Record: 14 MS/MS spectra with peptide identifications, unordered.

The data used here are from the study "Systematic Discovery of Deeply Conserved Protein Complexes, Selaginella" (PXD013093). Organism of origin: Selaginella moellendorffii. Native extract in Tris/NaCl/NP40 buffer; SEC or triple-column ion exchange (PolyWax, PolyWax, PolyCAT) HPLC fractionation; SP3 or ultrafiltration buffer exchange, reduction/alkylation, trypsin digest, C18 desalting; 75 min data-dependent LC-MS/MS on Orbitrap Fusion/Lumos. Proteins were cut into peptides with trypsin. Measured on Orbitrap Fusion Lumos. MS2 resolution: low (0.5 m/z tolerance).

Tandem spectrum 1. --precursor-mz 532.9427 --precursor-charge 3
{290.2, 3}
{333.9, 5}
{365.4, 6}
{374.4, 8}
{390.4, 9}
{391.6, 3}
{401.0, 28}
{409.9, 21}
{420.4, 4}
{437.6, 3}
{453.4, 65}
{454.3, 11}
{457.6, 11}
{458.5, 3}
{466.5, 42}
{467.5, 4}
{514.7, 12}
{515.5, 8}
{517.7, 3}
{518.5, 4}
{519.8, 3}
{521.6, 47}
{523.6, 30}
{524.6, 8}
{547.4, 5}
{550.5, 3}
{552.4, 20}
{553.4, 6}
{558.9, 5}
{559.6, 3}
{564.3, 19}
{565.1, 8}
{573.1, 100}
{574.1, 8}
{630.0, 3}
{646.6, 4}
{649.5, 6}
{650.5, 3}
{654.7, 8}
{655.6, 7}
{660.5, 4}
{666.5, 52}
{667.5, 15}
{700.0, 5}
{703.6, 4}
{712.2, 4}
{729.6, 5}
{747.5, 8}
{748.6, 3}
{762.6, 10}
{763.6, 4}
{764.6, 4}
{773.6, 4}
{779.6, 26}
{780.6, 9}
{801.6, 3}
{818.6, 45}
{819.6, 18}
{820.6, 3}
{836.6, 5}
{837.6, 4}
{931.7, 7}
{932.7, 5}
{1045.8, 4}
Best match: RFELNSALNVYDR
Reliability: almost certain
Calculated monoisotopic mass: 1595.8056 Da
Error: +0.4 ppm
Explained intensity: 71%
Residues the ladder does not order: R1-N5, D12-R13
Marked peaks: 290.2 [y2] | 374.4 [b6++] | 390.4 [y6++] | 401.0 [b7-H2O++] | 409.9 [b7++] | 453.4 [y3] | 454.3 [y3 13C] | 457.6 [b8-H2O++] | 466.5 [b8++] | 514.7 [b9-H2O++] | 523.6 [b9++] | 552.4 [y4] | 553.4 [y4 13C] | 573.1 [b10++] | 649.5 [y5-NH3] | 650.5 [y5-NH3 13C] | 660.5 [b5] | 666.5 [y5] | 667.5 [y5 13C] | 747.5 [b6] | 748.6 [b6 13C] | 779.6 [y6] | 780.6 [y6 13C] | 818.6 [b7] | 819.6 [b7 13C] | 931.7 [b8] | 932.7 [b8 13C] | 1045.8 [b9]

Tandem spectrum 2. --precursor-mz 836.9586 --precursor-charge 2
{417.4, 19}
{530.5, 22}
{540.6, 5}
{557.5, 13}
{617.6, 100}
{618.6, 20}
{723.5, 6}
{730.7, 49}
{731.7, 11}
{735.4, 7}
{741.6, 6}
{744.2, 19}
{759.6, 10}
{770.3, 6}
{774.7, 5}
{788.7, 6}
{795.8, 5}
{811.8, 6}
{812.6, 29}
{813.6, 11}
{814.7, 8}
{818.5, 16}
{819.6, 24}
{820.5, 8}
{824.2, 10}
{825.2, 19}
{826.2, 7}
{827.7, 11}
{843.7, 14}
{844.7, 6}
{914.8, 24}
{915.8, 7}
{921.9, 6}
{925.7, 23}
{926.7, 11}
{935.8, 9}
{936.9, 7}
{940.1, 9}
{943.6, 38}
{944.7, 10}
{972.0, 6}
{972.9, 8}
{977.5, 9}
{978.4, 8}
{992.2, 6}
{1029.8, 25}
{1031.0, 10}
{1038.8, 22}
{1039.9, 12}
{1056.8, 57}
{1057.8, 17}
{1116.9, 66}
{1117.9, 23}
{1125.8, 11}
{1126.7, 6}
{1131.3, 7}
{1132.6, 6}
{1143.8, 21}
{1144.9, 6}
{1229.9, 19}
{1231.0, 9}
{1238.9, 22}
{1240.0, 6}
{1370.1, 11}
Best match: SVEQLSDALISILER
Reliability: almost certain
Calculated monoisotopic mass: 1671.9043 Da
Error: -1.0 ppm
Explained intensity: 75%
Residues the ladder does not order: S1-V2, E3-Q4, L13-R15
Marked peaks: 417.4 [y3] | 530.5 [y4] | 540.6 [b5-NH3] | 557.5 [b5] | 617.6 [y5] | 618.6 [y5 13C] | 730.7 [y6] | 731.7 [y6 13C] | 741.6 [b7-H2O] | 744.2 [y13++] | 759.6 [b7] | 812.6 [b8-H2O] | 843.7 [y7] | 844.7 [y7 13C] | 914.8 [y8] | 915.8 [y8 13C] | 925.7 [b9-H2O] | 926.7 [b9-H2O 13C] | 943.6 [b9] | 944.7 [b9 13C] | 1029.8 [y9] | 1031.0 [y9 13C] | 1038.8 [b10-H2O] | 1039.9 [b10-H2O 13C] | 1056.8 [b10] | 1057.8 [b10 13C] | 1116.9 [y10] | 1117.9 [y10 13C] | 1125.8 [b11-H2O] | 1143.8 [b11] | 1144.9 [b11 13C] | 1229.9 [y11] | 1231.0 [y11 13C] | 1238.9 [b12-H2O] | 1240.0 [b12-H2O 13C]

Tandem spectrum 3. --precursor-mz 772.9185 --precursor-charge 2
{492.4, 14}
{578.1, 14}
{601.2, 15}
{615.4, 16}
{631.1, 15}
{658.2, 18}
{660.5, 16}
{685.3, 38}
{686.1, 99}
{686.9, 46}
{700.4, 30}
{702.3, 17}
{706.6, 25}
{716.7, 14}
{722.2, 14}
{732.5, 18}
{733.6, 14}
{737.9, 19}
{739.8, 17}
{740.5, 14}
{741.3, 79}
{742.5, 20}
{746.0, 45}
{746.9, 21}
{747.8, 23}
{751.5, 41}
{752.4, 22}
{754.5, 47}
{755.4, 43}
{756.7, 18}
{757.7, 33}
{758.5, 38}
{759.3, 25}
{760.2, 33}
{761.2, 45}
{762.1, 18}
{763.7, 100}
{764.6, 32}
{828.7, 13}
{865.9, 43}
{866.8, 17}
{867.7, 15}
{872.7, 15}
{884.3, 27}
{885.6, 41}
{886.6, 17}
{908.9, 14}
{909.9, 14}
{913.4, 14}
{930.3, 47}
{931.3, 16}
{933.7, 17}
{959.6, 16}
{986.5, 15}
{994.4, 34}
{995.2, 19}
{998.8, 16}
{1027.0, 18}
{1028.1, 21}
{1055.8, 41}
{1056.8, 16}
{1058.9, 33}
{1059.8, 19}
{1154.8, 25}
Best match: SFGVVGLGGLGHM(ox)AVK
Reliability: highly likely
Calculated monoisotopic mass: 1543.8181 Da
Error: +2.8 ppm
Explained intensity: 17%
Residues the ladder does not order: S1-V4, G9-K16
Marked peaks: 578.1 [y12++] | 660.5 [b7] | 763.7 [precursor-H2O++] | 828.7 [y8] | 885.6 [y9] | 886.6 [y9 13C] | 998.8 [y10] | 1055.8 [y11] | 1056.8 [y11 13C] | 1154.8 [y12]

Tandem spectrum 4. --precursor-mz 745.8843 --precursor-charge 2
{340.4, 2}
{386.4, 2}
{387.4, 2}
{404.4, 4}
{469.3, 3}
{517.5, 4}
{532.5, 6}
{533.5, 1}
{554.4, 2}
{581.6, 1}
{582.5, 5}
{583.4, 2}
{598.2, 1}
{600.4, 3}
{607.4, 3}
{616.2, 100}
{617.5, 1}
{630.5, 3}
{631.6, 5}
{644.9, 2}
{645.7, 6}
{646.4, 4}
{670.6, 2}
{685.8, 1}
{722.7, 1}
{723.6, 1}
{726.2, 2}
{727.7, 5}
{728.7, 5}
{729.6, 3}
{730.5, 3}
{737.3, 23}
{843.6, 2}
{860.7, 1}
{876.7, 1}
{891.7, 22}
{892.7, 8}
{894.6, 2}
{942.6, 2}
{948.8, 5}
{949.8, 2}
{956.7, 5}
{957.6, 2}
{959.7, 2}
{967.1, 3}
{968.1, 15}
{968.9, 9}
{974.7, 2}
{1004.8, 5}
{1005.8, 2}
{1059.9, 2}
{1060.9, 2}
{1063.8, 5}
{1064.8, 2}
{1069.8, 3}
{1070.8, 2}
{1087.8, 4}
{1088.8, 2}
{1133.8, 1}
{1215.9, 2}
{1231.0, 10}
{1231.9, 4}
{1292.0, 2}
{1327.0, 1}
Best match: EMPEIFNLLQEK
Reliability: almost certain
Calculated monoisotopic mass: 1489.7487 Da
Error: +3.6 ppm
Explained intensity: 64%
Residues the ladder does not order: E1-M2, P3-E4, F6-N7, Q10-K12
Marked peaks: 404.4 [y3] | 469.3 [b4-H2O] | 517.5 [y4] | 582.5 [b5-H2O] | 583.4 [b5-H2O 13C] | 600.4 [b5] | 616.2 [y10++] | 630.5 [y5] | 727.7 [y6-NH3] | 737.3 [precursor-H2O++] | 843.6 [b7-H2O] | 891.7 [y7] | 892.7 [y7 13C] | 956.7 [b8-H2O] | 1004.8 [y8] | 1005.8 [y8 13C] | 1069.8 [b9-H2O] | 1087.8 [b9] | 1088.8 [b9 13C] | 1231.0 [y10] | 1231.9 [y10 13C]

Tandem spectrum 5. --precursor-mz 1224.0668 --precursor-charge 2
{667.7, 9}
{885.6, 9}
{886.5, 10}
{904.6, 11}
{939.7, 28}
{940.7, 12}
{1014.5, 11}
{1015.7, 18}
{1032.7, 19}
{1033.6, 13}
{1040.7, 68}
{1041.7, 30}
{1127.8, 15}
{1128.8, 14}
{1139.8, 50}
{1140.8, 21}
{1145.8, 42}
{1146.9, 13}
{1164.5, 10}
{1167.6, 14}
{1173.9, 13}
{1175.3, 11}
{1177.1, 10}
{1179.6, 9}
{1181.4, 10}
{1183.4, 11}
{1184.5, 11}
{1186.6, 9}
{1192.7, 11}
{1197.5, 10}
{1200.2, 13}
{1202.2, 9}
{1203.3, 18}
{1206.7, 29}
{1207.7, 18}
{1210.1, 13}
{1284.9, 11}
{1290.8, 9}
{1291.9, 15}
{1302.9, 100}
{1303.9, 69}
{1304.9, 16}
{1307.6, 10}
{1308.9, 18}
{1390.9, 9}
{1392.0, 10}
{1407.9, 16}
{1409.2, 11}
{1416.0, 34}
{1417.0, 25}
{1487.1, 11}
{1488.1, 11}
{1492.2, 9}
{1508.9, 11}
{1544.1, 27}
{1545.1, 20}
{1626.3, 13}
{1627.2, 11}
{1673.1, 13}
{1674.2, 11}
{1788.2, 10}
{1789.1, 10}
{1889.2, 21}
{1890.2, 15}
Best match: QAEMVTDEGAIYVTSNAGYNWK
Reliability: almost certain
Calculated monoisotopic mass: 2446.1111 Da
Error: +3.3 ppm
Explained intensity: 71%
Residues the ladder does not order: Q1-V5, S15-A17, G18-K22
Marked peaks: 667.7 [y5] | 904.6 [b8] | 939.7 [y8] | 940.7 [y8 13C] | 1015.7 [b10-NH3] | 1032.7 [b10] | 1033.6 [b10 13C] | 1040.7 [y9] | 1041.7 [y9 13C] | 1127.8 [b11-H2O] | 1139.8 [y10] | 1140.8 [y10 13C] | 1145.8 [b11] | 1146.9 [b11 13C] | 1284.9 [y11-H2O] | 1290.8 [b12-H2O] | 1291.9 [b12-NH3] | 1302.9 [y11] | 1303.9 [y11 13C] | 1308.9 [b12] | 1390.9 [b13-NH3] | 1392.0 [b13-NH3 13C] | 1407.9 [b13] | 1416.0 [y12] | 1417.0 [y12 13C] | 1487.1 [y13] | 1488.1 [y13 13C] | 1508.9 [b14] | 1544.1 [y14] | 1545.1 [y14 13C] | 1673.1 [y15] | 1674.2 [y15 13C] | 1788.2 [y16] | 1789.1 [y16 13C] | 1889.2 [y17] | 1890.2 [y17 13C]

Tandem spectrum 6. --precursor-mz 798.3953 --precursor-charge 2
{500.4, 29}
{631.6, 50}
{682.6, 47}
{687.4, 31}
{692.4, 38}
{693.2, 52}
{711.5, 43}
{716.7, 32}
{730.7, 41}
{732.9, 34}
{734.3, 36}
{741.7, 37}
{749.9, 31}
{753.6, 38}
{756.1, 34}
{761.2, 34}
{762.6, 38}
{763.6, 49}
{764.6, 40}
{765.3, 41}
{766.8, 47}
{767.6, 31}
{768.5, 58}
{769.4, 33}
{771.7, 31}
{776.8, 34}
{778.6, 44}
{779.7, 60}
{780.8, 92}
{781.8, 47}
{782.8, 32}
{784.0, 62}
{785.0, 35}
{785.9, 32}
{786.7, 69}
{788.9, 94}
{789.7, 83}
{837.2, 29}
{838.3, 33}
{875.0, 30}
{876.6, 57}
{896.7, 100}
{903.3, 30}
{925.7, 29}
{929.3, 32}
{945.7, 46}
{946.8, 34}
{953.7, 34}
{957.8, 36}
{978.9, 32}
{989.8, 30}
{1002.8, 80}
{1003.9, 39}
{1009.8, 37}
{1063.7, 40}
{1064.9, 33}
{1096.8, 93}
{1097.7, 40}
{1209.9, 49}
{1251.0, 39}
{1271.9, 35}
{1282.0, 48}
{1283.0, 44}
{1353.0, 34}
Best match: SDAIISLTDDSYAPK
Reliability: highly likely
Calculated monoisotopic mass: 1594.7726 Da
Error: +2.1 ppm
Explained intensity: 17%
Residues the ladder does not order: S1-I4, T8-Y12, P14-K15
Marked peaks: 500.4 [b5] | 896.7 [y8] | 1009.8 [y9] | 1096.8 [y10] | 1097.7 [y10 13C] | 1209.9 [y11] | 1282.0 [b12] | 1283.0 [b12 13C] | 1353.0 [b13]

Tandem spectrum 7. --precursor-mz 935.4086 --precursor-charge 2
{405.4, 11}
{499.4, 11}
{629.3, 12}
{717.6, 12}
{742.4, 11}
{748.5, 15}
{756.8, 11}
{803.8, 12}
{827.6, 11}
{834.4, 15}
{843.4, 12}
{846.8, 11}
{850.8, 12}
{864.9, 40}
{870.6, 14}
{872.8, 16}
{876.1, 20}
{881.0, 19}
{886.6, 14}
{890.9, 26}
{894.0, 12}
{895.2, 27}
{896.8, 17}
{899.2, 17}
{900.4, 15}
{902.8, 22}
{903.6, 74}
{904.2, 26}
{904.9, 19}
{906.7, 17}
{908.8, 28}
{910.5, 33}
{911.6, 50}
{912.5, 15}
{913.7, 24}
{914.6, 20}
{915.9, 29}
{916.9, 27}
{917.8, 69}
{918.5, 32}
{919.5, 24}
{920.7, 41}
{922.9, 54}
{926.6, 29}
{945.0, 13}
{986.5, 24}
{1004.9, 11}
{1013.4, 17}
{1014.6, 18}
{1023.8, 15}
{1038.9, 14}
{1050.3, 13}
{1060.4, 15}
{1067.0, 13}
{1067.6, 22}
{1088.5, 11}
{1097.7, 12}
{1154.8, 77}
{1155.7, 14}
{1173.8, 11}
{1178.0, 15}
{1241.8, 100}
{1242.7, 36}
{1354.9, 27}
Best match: LGSSGNLSSM(ox)GDDEVETR
Reliability: highly likely
Calculated monoisotopic mass: 1868.8058 Da
Error: -1.7 ppm
Explained intensity: 32%
Residues the ladder does not order: L1-G2, S3-N6, G11-D12, D13-V15, E16-R18
Marked peaks: 405.4 [y3] | 499.4 [b6-NH3] | 748.5 [y6] | 803.8 [b9] | 850.8 [y16++] | 903.6 [y8-NH3] | 920.7 [y8] | 926.6 [precursor-H2O++] | 1067.6 [y9] | 1154.8 [y10] | 1155.7 [y10 13C] | 1241.8 [y11] | 1242.7 [y11 13C] | 1354.9 [y12]

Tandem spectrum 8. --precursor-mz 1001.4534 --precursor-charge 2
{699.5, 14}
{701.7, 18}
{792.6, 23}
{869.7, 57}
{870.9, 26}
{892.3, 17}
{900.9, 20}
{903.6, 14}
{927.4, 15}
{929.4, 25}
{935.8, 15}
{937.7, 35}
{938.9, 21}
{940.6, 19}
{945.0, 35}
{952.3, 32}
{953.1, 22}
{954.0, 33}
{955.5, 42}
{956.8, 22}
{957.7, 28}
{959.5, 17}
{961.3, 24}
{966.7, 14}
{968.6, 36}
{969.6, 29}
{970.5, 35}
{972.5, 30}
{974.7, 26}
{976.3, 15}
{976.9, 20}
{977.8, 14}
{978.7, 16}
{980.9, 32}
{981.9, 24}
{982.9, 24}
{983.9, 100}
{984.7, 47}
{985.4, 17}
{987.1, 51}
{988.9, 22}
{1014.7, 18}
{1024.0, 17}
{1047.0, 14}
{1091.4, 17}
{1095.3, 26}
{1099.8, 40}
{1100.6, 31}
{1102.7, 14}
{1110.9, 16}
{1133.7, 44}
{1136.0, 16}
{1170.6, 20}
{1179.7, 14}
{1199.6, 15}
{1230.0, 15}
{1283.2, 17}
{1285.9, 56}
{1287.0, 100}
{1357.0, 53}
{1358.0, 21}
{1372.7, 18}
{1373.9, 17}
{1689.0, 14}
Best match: TTQDEAAGEETPAAAEDPAK
Reliability: highly likely
Calculated monoisotopic mass: 2000.8811 Da
Error: +5.6 ppm
Explained intensity: 27%
Residues the ladder does not order: Q3-A6, G8-E9, P12-A13, A15-K20
Marked peaks: 699.5 [b7-H2O] | 701.7 [y7] | 869.7 [y9] | 870.9 [y9 13C] | 900.9 [y18++] | 903.6 [b9] | 970.5 [y10] | 1014.7 [b10-H2O] | 1099.8 [y11] | 1100.6 [y11 13C] | 1133.7 [b11] | 1285.9 [y13] | 1357.0 [y14] | 1358.0 [y14 13C] | 1372.7 [b14]

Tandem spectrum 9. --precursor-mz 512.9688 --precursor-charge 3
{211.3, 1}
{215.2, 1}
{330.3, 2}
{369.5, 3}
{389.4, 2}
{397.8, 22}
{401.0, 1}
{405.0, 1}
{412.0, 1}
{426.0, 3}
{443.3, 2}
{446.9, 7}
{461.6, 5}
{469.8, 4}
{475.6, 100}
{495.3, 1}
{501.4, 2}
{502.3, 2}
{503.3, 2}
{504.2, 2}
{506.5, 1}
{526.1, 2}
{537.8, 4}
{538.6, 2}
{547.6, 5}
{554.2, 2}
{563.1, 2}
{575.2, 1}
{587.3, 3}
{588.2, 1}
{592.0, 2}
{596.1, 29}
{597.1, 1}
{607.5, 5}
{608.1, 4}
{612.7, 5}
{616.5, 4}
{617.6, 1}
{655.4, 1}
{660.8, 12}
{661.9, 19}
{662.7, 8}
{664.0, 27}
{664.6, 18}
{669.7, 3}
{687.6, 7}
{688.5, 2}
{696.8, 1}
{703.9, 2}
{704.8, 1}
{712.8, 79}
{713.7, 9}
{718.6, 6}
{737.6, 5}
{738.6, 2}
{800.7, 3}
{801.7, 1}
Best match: IPLYLHIANLAGNK
Reliability: almost certain
Calculated monoisotopic mass: 1535.8824 Da
Error: +1.4 ppm
Explained intensity: 56%
Residues the ladder does not order: L5-H6, N9-K14
Marked peaks: 369.5 [b6++] | 426.0 [b7++] | 461.6 [b8++] | 475.6 [y13+++] | 526.1 [y10++] | 607.5 [y11++] | 616.5 [y6] | 617.6 [y6 13C] | 664.0 [y12++] | 687.6 [y7] | 688.5 [y7 13C] | 712.8 [y13++] | 737.6 [b6] | 738.6 [b6 13C] | 800.7 [y8] | 801.7 [y8 13C]

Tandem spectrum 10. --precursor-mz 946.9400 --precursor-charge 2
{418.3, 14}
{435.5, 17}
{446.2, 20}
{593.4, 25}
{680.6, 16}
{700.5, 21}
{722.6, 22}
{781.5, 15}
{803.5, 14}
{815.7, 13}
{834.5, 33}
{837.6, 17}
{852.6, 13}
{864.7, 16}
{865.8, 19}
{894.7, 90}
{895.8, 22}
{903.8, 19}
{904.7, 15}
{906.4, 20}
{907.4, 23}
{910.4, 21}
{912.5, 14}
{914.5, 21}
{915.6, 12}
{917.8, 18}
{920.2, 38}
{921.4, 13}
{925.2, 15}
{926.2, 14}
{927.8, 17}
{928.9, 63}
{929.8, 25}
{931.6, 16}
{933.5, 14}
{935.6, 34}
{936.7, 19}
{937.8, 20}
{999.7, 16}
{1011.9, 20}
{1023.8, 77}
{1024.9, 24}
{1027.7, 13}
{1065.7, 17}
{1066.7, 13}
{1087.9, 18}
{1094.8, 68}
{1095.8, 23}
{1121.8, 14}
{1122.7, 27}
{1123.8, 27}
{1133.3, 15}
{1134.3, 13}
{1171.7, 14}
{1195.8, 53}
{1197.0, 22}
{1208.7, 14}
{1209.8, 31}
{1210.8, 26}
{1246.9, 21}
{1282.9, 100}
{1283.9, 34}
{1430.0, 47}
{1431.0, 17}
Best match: EGGGYFSTAEGDSSILFR
Reliability: almost certain
Calculated monoisotopic mass: 1891.8588 Da
Error: +3.5 ppm
Explained intensity: 46%
Residues the ladder does not order: E1-Y5, S13-I15, L16-R18
Marked peaks: 435.5 [y3] | 593.4 [b6-H2O] | 680.6 [b7-H2O] | 722.6 [y6] | 781.5 [b8-H2O] | 837.6 [y7] | 852.6 [b9-H2O] | 894.7 [y8] | 895.8 [y8 13C] | 999.7 [b10] | 1023.8 [y9] | 1024.9 [y9 13C] | 1094.8 [y10] | 1095.8 [y10 13C] | 1171.7 [b12] | 1195.8 [y11] | 1197.0 [y11 13C] | 1282.9 [y12] | 1283.9 [y12 13C] | 1430.0 [y13] | 1431.0 [y13 13C]

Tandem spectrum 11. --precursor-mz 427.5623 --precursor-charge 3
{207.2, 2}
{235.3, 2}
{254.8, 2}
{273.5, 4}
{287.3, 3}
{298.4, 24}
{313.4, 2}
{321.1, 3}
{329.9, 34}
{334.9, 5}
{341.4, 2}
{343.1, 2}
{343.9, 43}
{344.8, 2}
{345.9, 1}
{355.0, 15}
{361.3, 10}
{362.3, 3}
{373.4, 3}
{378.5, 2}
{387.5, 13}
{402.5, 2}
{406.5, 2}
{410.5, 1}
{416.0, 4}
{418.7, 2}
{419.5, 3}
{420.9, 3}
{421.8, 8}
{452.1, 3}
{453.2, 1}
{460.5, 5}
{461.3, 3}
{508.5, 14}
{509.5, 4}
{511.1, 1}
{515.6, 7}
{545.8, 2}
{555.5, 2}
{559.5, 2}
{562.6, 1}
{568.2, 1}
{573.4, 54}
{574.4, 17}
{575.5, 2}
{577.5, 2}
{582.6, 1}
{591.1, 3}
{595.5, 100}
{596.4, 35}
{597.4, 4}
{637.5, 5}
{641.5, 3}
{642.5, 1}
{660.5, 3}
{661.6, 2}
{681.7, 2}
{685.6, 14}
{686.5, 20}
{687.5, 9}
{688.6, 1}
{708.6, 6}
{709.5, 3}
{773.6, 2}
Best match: SKEDLISFVDK
Reliability: almost certain
Calculated monoisotopic mass: 1279.6660 Da
Error: -0.7 ppm
Explained intensity: 71%
Residues the ladder does not order: S1-L5, V9-K11
Marked peaks: 254.8 [y4++] | 287.3 [b5++] | 298.4 [y5++] | 343.9 [b6++] | 355.0 [y6++] | 361.3 [y3] | 362.3 [y3 13C] | 387.5 [b7++] | 508.5 [y4] | 509.5 [y4 13C] | 573.4 [b5] | 574.4 [b5 13C] | 577.5 [y5-H2O] | 595.5 [y5] | 596.4 [y5 13C] | 686.5 [b6] | 687.5 [b6 13C] | 708.6 [y6] | 709.5 [y6 13C] | 773.6 [b7]

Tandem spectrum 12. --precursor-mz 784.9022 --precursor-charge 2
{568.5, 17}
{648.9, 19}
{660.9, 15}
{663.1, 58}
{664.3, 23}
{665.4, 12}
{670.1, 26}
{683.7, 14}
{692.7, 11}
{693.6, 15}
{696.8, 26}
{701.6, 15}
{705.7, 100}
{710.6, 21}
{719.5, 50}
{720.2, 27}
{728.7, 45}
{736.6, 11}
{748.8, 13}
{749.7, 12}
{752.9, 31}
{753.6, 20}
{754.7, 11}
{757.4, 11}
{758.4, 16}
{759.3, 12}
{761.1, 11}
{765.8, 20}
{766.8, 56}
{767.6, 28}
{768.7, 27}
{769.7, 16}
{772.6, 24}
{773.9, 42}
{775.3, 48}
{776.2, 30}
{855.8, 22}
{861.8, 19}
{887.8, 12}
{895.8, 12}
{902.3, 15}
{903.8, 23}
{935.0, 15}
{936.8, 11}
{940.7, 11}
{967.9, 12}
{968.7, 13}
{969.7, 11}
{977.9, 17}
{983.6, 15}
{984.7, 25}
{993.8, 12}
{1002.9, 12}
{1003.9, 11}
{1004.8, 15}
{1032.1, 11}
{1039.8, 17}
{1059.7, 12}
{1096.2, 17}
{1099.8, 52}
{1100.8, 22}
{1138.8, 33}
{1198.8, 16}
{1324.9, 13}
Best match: LGEAVDESTVHWLL
Reliability: almost certain
Calculated monoisotopic mass: 1567.7882 Da
Error: +1.0 ppm
Explained intensity: 29%
Residues the ladder does not order: G2-A4, T9-V10
Marked peaks: 568.5 [y4] | 663.1 [b12++] | 719.5 [b13++ or y13-H2O++] | 728.7 [y13++] | 768.7 [y6] | 769.7 [y6 13C] | 855.8 [y7] | 983.6 [b10-H2O] | 984.7 [y8] | 1099.8 [y9] | 1100.8 [y9 13C] | 1138.8 [b11] | 1198.8 [y10] | 1324.9 [b12]

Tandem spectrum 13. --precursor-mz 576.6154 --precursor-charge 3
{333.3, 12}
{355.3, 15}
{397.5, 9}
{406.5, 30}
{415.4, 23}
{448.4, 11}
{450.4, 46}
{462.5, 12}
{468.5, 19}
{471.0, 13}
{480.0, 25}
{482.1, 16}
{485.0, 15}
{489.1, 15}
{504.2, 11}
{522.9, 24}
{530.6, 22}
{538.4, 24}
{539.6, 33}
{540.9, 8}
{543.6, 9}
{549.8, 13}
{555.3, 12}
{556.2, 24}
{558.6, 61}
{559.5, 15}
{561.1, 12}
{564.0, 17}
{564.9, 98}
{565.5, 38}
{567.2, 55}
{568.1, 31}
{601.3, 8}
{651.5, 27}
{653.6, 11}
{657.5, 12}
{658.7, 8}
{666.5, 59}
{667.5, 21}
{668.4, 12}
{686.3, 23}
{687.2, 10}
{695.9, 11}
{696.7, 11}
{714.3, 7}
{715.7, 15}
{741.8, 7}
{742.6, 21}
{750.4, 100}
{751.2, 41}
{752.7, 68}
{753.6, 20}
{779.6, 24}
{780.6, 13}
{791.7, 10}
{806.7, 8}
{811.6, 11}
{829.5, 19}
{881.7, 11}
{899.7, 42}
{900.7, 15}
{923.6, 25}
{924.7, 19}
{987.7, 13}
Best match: M(ox)IHDQTSFTLDLYK
Reliability: almost certain
Calculated monoisotopic mass: 1726.8236 Da
Error: +0.4 ppm
Explained intensity: 28%
Residues the ladder does not order: M1-T6, L12-K14
Marked peaks: 406.5 [y3-NH3 or b7-H2O++] | 415.4 [b7++] | 450.4 [y7++] | 480.0 [b8-H2O++] | 489.1 [b8++] | 538.4 [y4] | 539.6 [b9++] | 651.5 [y5] | 653.6 [b11++] | 742.6 [b6] | 752.7 [y6] | 753.6 [y6 13C] | 829.5 [b7] | 899.7 [y7] | 900.7 [y7 13C]

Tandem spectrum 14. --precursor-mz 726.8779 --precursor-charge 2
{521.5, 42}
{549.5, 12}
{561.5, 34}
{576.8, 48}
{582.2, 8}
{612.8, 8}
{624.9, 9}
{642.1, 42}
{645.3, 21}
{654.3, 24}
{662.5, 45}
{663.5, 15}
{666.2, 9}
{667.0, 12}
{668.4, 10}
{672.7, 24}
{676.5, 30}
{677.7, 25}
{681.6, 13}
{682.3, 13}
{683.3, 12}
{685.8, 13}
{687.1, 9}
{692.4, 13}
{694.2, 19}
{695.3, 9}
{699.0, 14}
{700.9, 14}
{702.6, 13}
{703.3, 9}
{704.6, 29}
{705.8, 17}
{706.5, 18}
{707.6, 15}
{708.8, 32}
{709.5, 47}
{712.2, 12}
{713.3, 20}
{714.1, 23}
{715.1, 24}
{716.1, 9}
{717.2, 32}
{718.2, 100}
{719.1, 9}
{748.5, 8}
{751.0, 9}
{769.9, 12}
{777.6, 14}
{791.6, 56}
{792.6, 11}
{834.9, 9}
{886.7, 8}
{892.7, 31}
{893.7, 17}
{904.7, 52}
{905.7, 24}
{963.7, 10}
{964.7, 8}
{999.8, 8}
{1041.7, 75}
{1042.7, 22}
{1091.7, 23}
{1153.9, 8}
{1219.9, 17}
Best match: VAIQHIDDAQQSK
Reliability: almost certain
Calculated monoisotopic mass: 1451.7369 Da
Error: +3.0 ppm
Explained intensity: 50%
Residues the ladder does not order: V1-A2, I3-Q4, S12-K13
Marked peaks: 521.5 [y9++ or a5] | 549.5 [b5] | 561.5 [y5] | 642.1 [y11++] | 662.5 [b6] | 663.5 [b6 13C] | 676.5 [y6] | 718.2 [precursor-H2O++] | 777.6 [b7] | 791.6 [y7] | 792.6 [y7 13C] | 886.7 [y8-H2O] | 892.7 [b8] | 893.7 [b8 13C] | 904.7 [y8] | 905.7 [y8 13C] | 963.7 [b9] | 964.7 [b9 13C] | 1041.7 [y9] | 1042.7 [y9 13C] | 1091.7 [b10] | 1219.9 [b11]